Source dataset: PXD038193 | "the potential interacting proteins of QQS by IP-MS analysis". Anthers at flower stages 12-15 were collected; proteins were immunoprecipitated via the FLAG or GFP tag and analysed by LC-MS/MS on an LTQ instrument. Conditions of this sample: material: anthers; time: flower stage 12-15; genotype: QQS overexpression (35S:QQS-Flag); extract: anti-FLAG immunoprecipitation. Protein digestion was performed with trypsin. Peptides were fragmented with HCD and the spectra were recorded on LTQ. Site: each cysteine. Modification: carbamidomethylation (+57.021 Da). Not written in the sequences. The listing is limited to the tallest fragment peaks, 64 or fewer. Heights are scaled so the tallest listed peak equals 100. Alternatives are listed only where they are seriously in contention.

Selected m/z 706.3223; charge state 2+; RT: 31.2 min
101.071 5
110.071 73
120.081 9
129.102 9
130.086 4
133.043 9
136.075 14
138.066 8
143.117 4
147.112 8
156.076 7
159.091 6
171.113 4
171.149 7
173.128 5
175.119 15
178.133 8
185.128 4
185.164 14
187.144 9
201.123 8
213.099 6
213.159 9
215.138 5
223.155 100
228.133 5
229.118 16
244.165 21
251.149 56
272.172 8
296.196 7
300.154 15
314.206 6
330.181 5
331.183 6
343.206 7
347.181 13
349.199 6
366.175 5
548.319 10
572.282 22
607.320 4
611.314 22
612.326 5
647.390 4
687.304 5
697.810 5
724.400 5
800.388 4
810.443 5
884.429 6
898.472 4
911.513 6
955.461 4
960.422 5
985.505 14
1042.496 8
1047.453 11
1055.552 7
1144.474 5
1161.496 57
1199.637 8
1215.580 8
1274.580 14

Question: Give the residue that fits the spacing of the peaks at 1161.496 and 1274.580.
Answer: Subtraction gives 113.084, which matches the residue mass of leucine or isoleucine (L/I) (113.084).

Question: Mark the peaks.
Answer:
| m/z | ion |
|---|---|
| 175.119 | y1 |
| 572.282 | y4 |
| 687.304 | y5 |
| 800.388 | y6 |
| 960.422 | y7 |
| 1047.453 | y8 |
| 1161.496 | y9 |
| 1274.580 | y10 |
| 251.149 | b2 |
| 1144.474 | y9-NH3 |
| 347.181 | b3-H2O |
| 223.155 | a2 |
| 697.810 | prec-NH3 2+ |
| 201.123 | internal-ID-CO |
| 228.133 | internal-IN |
| 229.118 | internal-ID |
| 110.071 | imm. H |
| 120.081 | imm. F |
| 133.043 | imm. C(cam) |
| 136.075 | imm. Y |

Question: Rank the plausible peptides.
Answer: HINSCIDSYFR
Match confidence: almost certain

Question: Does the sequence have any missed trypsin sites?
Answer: None present.

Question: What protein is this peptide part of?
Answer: Acetyl-coenzyme A carboxylase carboxyl transferase subunit beta, chloroplastic (accD, P56765), residues 153 to 163.

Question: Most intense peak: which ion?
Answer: m/z 223.155 is labelled a2, which refers to the first 2 residues (HI), charge 1+, minus CO.